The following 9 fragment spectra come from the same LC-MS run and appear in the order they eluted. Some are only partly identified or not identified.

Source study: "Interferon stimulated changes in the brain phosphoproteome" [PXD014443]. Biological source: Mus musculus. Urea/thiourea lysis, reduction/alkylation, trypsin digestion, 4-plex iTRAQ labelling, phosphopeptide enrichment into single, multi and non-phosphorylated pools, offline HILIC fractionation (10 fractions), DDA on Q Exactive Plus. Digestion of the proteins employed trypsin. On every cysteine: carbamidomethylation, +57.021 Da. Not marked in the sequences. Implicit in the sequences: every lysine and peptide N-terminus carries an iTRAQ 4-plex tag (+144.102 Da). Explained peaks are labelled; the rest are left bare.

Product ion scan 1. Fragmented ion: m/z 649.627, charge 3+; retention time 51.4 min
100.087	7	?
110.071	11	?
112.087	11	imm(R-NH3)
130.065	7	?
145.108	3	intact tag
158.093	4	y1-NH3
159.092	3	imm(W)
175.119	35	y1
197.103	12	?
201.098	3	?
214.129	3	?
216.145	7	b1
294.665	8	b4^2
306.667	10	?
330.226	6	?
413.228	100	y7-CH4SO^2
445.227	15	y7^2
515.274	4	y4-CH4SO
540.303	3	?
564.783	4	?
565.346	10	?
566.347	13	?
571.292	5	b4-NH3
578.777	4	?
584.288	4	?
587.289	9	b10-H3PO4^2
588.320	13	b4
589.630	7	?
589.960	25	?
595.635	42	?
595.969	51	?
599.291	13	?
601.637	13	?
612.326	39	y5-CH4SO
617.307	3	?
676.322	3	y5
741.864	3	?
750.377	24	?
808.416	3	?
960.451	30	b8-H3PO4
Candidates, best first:
1. ARTDS[Phospho]TSDGRPAWM[Oxidation]R - low
2. ARTDSTS[Phospho]DGRPAWM[Oxidation]R - very low
3. ARTDST[Phospho]SDGRPAWM[Oxidation]R - very low
Localization is not certain.
Protein's organism: Mus musculus

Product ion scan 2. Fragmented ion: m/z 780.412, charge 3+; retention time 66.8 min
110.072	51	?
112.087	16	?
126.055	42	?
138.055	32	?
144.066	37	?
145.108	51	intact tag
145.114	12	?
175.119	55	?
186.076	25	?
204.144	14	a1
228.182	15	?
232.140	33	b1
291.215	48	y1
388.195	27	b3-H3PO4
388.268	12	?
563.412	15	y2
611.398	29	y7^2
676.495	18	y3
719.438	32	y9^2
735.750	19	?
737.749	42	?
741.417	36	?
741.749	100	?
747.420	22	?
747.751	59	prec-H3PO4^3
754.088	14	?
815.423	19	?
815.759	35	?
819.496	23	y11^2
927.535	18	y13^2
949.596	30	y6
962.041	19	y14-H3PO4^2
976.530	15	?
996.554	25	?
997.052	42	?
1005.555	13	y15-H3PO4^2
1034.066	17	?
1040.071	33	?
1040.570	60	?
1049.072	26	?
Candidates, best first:
1. SSS[Phospho]SESLSEKGSELKK - medium
2. SS[Phospho]SSESLSEKGSELKK - very low
3. SSSS[Phospho]ESLSEKGSELKK - very low
Localization is not certain.
Protein's organism: Mus musculus

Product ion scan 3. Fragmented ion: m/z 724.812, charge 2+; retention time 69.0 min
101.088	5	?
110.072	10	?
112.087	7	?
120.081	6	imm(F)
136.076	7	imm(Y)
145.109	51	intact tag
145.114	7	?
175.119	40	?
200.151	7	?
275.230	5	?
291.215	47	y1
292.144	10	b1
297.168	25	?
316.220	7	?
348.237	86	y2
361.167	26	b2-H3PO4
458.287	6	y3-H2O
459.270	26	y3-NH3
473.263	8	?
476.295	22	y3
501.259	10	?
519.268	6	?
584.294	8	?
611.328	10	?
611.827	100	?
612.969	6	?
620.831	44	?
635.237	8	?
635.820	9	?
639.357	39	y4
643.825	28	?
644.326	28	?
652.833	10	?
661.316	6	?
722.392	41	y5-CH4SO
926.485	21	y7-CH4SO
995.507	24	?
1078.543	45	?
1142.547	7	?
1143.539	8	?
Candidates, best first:
1. M[Oxidation]S[Phospho]GFM[Oxidation]YQGK - high
Explained intensity: 45%
Bonds covered: 5 of 8
Protein's organism: Mus musculus

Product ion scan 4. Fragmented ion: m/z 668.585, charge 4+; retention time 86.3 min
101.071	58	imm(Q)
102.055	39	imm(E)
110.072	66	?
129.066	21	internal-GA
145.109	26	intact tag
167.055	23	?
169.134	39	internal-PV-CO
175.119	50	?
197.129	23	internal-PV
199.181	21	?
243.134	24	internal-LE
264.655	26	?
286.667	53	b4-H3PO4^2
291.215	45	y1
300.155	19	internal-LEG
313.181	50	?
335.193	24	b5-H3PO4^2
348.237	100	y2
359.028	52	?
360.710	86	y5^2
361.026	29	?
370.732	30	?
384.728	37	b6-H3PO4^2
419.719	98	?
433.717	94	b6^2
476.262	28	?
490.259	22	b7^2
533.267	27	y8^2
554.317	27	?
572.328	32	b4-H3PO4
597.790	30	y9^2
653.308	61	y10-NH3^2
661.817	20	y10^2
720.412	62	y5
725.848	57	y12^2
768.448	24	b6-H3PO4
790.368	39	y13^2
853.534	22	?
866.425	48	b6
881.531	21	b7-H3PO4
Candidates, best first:
1. RTST[Phospho]PVILEGAQEETDTRDGK - medium
2. RTS[Phospho]TPVILEGAQEETDTRDGK - very low
3. RT[Phospho]STPVILEGAQEETDTRDGK - very low
Localization is not certain.
Protein's organism: Mus musculus

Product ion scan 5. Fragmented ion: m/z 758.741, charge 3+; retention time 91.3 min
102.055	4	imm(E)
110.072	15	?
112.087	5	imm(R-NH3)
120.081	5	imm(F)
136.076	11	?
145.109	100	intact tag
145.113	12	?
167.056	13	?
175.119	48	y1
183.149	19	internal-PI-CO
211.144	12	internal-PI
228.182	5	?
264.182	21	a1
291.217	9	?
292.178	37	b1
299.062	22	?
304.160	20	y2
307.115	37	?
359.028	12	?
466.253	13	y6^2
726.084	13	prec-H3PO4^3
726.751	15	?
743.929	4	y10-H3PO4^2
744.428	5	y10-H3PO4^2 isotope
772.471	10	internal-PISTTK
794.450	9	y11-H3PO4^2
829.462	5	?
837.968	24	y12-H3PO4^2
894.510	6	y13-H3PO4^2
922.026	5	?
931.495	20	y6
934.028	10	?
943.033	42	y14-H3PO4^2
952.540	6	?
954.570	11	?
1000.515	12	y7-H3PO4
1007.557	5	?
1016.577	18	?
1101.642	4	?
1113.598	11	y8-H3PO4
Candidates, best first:
1. FPISTTKIS[Phospho]PKEEER - high
Explained intensity: 67%
Bonds covered: 4 of 14
Protein's organism: Mus musculus

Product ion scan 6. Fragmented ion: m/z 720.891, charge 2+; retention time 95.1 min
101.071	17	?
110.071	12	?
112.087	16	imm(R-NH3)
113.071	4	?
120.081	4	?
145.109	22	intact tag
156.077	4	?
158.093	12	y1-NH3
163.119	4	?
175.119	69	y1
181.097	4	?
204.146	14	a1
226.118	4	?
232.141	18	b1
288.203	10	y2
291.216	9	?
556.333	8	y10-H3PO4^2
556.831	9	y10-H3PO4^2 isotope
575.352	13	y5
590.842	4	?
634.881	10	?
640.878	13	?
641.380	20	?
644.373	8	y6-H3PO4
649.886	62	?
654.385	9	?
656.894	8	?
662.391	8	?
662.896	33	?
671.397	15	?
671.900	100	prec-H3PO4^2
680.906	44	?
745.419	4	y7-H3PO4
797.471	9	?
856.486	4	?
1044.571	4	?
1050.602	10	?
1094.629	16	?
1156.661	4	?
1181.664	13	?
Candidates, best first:
1. SPLRTS[Phospho]LSSLR - medium
2. SPLRT[Phospho]SLSSLR - very low
3. SPLRTSLS[Phospho]SLR - very low
Localization is not certain.
Protein's organism: Mus musculus

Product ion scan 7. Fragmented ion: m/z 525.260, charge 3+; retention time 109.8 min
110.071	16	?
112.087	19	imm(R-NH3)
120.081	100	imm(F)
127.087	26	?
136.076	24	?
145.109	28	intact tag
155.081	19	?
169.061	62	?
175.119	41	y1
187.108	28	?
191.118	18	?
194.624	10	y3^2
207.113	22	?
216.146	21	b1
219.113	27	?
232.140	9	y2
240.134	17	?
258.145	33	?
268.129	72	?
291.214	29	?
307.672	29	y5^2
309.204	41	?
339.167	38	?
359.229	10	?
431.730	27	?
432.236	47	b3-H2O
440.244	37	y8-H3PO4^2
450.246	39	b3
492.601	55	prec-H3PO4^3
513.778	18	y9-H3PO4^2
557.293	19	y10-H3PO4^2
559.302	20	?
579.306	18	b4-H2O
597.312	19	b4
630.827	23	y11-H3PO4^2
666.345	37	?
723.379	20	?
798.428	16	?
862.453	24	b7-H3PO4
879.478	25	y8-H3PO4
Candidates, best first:
1. AFSFPVS[Phospho]PERGR - high
Explained intensity: 49%
Bonds covered: 7 of 11
Protein's organism: Mus musculus

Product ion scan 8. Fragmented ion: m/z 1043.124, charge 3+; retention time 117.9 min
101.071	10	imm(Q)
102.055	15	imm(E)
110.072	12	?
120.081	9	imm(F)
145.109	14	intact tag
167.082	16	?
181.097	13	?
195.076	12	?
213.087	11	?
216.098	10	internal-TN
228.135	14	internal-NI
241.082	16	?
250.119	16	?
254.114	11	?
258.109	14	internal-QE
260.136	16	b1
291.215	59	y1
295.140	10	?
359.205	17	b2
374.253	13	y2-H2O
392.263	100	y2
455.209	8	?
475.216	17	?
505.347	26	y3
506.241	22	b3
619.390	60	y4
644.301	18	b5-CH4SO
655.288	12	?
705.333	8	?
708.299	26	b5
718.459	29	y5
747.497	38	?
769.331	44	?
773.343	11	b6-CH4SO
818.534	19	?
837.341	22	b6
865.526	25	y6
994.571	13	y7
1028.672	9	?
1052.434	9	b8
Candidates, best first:
1. DVM[Oxidation]SDETNNEETES[Phospho]PSQEFVNITK - medium
2. DVM[Oxidation]SDETNNEETESPS[Phospho]QEFVNITK - very low
3. DVM[Oxidation]SDETNNEET[Phospho]ESPSQEFVNITK - very low
Localization is not certain.
Protein's organism: Mus musculus

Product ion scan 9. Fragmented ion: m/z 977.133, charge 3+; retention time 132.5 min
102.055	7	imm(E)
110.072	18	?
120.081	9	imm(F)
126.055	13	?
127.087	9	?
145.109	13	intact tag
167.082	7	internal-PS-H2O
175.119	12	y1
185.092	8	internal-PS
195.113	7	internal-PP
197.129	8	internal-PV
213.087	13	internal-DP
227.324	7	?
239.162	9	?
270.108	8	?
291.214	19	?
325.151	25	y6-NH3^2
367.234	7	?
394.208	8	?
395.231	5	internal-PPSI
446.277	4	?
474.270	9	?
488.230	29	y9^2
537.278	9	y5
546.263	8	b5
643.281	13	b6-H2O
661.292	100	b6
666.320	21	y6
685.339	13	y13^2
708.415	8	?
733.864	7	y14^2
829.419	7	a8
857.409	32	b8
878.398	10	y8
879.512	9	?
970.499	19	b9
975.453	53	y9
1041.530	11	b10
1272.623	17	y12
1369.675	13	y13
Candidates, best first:
1. AGSGEDPVLAPSGT[Phospho]PPPSIPPDETFGGR - low
2. AGSGEDPVLAPS[Phospho]GTPPPSIPPDETFGGR - very low
Localization is not certain.
Protein's organism: Mus musculus